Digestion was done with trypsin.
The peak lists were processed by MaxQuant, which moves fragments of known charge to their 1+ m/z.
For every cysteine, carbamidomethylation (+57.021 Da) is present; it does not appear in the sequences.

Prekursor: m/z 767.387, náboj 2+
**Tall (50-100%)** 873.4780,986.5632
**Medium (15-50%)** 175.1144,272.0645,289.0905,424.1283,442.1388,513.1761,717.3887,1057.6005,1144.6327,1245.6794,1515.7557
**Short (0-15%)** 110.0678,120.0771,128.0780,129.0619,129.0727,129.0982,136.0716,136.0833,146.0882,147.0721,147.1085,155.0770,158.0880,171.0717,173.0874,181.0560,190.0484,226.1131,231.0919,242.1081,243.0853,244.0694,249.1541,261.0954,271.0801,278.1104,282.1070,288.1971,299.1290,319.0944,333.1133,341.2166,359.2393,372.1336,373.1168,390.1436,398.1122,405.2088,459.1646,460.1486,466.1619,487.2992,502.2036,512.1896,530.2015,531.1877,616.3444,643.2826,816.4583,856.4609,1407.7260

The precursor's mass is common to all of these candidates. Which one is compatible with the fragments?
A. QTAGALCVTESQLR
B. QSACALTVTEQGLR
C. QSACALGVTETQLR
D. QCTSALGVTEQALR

D
Count of matched b and y ions: 0 for A, 0 for B, 0 for C and 11 for D.

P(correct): 0.99
Interpreted peaks:
| m/z | ion |
|---|---|
| 359.2393 | y3 |
| 487.2992 | y4 |
| 616.3444 | y5 |
| 717.3887 | y6 |
| 816.4583 | y7 |
| 873.4780 | y8 |
| 986.5632 | y9 |
| 1057.6005 | y10 |
| 1144.6327 | y11 |
| 1245.6794 | y12 |
| 390.1436 | b3 |
| 856.4609 | y8-NH3 |
| 372.1336 | b3-H2O |
| 373.1168 | b3-NH3 |
| 459.1646 | b4-H2O |
| 460.1486 | b4-NH3 |
| 530.2015 | b5-H2O |
| 531.1877 | b5-NH3 |
| 643.2826 | b6-H2O |
| 341.2166 | int. ALGV |